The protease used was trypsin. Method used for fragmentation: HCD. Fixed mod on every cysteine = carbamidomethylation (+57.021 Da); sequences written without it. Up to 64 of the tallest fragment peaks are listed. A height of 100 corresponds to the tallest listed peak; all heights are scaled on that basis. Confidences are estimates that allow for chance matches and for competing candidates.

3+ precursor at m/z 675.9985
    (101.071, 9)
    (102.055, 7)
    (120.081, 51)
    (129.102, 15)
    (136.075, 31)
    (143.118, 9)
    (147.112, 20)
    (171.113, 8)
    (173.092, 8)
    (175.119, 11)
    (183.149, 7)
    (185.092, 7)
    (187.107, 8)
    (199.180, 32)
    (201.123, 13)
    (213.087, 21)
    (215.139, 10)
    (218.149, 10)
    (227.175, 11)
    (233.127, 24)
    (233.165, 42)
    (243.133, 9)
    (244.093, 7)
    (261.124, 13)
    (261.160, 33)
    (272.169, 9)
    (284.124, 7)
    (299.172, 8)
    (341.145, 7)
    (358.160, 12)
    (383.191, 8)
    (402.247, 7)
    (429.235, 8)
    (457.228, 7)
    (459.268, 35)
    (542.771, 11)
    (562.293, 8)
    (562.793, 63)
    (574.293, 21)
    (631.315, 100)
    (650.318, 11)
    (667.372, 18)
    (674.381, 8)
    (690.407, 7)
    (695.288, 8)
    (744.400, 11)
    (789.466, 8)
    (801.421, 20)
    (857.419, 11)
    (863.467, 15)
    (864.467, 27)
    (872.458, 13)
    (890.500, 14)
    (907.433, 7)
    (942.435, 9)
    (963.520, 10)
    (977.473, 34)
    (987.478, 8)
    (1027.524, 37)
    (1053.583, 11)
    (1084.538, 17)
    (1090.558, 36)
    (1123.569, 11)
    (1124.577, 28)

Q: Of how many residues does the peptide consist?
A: Residue count: 20.

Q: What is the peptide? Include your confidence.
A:
1. LEDVLDQEPDAGLGN[Deamidated]GGLGR, confident

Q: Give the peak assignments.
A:
175.12 y1
402.25 y4
459.27 y5
574.29 y6
631.32 y7
744.40 y8
801.42 y9
872.46 y10
987.48 y11
1084.54 y12
542.77 y12^2+
243.13 b2
358.16 b3
457.23 b4
942.44 b8
215.14 a2
429.24 a4
244.09 int DAG
284.12 int PDA
299.17 int AGLG
341.15 int PDAG
101.07 immonium Q
102.06 immonium E